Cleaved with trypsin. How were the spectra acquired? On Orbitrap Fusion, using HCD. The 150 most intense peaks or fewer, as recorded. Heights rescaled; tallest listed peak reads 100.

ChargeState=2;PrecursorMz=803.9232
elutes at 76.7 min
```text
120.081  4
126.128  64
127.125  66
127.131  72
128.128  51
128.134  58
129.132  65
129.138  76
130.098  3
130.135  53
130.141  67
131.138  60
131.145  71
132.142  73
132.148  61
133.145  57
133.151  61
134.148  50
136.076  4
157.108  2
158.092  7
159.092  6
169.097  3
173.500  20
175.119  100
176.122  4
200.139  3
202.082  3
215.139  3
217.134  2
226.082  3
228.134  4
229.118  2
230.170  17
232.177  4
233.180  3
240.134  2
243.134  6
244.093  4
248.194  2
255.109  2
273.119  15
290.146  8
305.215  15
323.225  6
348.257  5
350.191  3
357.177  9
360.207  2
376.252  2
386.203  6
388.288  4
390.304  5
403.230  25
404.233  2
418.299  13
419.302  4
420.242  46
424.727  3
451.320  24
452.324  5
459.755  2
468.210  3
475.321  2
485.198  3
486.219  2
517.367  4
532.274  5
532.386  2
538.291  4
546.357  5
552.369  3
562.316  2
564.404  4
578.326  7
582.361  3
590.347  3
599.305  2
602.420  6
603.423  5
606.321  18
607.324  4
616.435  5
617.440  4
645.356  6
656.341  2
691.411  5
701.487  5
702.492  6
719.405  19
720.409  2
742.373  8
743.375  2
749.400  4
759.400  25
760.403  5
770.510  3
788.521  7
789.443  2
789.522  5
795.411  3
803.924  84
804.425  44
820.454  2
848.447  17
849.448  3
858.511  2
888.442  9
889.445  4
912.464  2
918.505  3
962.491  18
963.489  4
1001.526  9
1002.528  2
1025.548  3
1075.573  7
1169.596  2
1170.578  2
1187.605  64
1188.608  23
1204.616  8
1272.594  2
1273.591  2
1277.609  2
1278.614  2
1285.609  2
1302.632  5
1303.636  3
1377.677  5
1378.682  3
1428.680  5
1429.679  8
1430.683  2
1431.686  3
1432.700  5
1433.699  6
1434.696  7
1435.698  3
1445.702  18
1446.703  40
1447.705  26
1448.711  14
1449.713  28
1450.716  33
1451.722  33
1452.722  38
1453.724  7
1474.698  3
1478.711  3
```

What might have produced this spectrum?
[TMTpro]-DWIENLEIDR, near certain

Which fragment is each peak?
  126.13 tag reporter
  127.13 tag reporter
  127.13 tag reporter
  128.13 tag reporter
  128.13 tag reporter
  129.13 tag reporter
  129.14 tag reporter
  130.14 tag reporter
  130.14 tag reporter
  131.14 tag reporter
  131.15 tag reporter
  132.14 tag reporter
  132.15 tag reporter
  133.15 tag reporter
  133.15 tag reporter
  134.15 tag reporter
  157.11 y1-H2O
  158.09 y1-NH3
  159.09 imm(W)
  175.12 y1
  176.12 y1 iso1
  200.14 NL-CO internal
  215.14 IE-CO internal
  226.08 EN-H2O internal
  228.13 NL internal
  229.12 ID internal
  243.13 IE internal
  244.09 EN internal
  273.12 y2-NH3
  290.15 y2
  305.22 cleaved tag
  357.18 IEN internal
  386.20 y3-NH3
  403.23 y3
  404.23 y3 iso1
  420.24 b1
  486.22 ENLE internal
  532.27 y4
  578.33 a2
  606.32 b2
  607.32 b2 iso1
  645.36 y5
  691.41 a3
  719.41 b3
  720.41 b3 iso1
  742.37 y6-NH3
  743.38 y6-NH3 iso1
  759.40 y6
  760.40 y6 iso1
  795.41 parent-NH3++
  803.92 parent++
  804.43 parent++ iso1
  820.45 a4
  848.45 b4
  849.45 b4 iso1
  888.44 y7
  889.45 y7 iso1
  962.49 b5
  963.49 b5 iso1
  1001.53 y8
  1002.53 y8 iso1
  1075.57 b6
  1169.60 y9-H2O
  1170.58 y9-NH3
  1187.61 y9
  1188.61 y9 iso1
  1204.62 b7